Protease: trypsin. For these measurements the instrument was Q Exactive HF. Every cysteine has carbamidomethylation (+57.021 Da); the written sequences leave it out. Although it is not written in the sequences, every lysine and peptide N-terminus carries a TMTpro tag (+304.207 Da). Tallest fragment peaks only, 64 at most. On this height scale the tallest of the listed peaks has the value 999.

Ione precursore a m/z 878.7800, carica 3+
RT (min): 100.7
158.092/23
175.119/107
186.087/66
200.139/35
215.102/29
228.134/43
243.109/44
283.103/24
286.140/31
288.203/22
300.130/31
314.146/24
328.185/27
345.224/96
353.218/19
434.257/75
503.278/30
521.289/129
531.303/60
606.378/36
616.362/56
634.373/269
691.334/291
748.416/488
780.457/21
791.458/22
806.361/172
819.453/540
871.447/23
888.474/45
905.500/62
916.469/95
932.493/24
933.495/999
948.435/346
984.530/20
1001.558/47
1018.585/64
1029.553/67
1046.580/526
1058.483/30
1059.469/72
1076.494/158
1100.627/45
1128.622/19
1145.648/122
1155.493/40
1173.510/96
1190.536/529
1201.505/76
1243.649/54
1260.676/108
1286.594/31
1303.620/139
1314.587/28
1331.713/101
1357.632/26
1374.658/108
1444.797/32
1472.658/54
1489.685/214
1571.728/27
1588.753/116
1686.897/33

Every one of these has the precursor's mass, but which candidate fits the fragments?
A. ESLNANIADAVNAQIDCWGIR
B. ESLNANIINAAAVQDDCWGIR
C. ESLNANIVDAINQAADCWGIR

The answer is C. Per candidate, the matched b and y ions number 14 for A, 14 for B and 25 for C.

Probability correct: 0.99
Peak annotations: y1-NH3 = 158.09 | y1 = 175.12 | internal NA = 186.09 | internal LN-CO = 200.14 | internal VD = 215.10 | internal LN = 228.13 | internal NQ = 243.11 | internal VDA = 286.14 | y2 = 288.20 | internal NAN = 300.13 | internal NQA = 314.15 | internal IVD = 328.19 | y3 = 345.22 | b1 = 434.26 | b2-H2O = 503.28 | b2 = 521.29 | y4 = 531.30 | a3 = 606.38 | b3-H2O = 616.36 | b3 = 634.37 | y5 = 691.33 | b4 = 748.42 | a5 = 791.46 | y6 = 806.36 | b5 = 819.45 | a6 = 905.50 | b6-NH3 = 916.47 | b6 = 933.50 | y8 = 948.44 | a7 = 1018.59 | b7-NH3 = 1029.55 | b7 = 1046.58 | y9-H2O = 1058.48 | y9-NH3 = 1059.47 | y9 = 1076.49 | b8-NH3 = 1128.62 | b8 = 1145.65 | y10-NH3 = 1173.51 | y10 = 1190.54 | b9-NH3 = 1243.65 | b9 = 1260.68 | y11-NH3 = 1286.59 | y11 = 1303.62 | b10 = 1331.71 | y12-NH3 = 1357.63 | y12 = 1374.66 | b11 = 1444.80 | y13-NH3 = 1472.66 | y13 = 1489.69 | y14-NH3 = 1571.73 | y14 = 1588.75 | b13 = 1686.90